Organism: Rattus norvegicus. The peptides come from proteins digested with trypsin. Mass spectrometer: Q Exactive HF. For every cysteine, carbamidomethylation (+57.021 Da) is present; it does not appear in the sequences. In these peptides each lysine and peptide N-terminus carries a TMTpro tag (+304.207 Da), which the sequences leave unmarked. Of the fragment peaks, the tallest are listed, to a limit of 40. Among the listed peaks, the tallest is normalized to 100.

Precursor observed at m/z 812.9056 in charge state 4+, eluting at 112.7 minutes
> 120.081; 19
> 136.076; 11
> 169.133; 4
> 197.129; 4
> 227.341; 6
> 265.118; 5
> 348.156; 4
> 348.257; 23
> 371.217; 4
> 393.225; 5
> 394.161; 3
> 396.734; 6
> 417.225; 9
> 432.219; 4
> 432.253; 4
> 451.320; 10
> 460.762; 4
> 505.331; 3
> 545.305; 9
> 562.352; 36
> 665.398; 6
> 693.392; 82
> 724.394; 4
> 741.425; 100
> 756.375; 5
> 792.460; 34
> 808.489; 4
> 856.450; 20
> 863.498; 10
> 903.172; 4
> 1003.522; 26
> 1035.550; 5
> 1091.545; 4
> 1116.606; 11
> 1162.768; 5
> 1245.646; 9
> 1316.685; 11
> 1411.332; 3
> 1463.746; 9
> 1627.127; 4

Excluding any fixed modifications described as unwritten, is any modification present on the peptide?
Nope.

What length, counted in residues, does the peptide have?
A total of 26 residues.

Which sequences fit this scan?
TVGMVAGDEETYEVFAELFDPVIQER 0.99

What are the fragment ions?
y3+ at 432.219, y4+ at 545.305, y6+ at 741.425, y6++ at 371.217, y7+ at 856.450, y8+ at 1003.522, y9+ at 1116.606, y10+ at 1245.646, y11+ at 1316.685, y12+ at 1463.746, b2+ at 505.331, b3+ at 562.352, b4+ at 693.392, b5+ at 792.460, b6+ at 863.498, b8+ at 1035.550, y6-NH3+ at 724.394, a4+ at 665.398, internal-PV-CO at 169.133, internal-PV at 197.129, internal-TY at 265.118, internal-FAE at 348.156, internal-ETY at 394.161, imm(F) at 120.081, imm(Y) at 136.076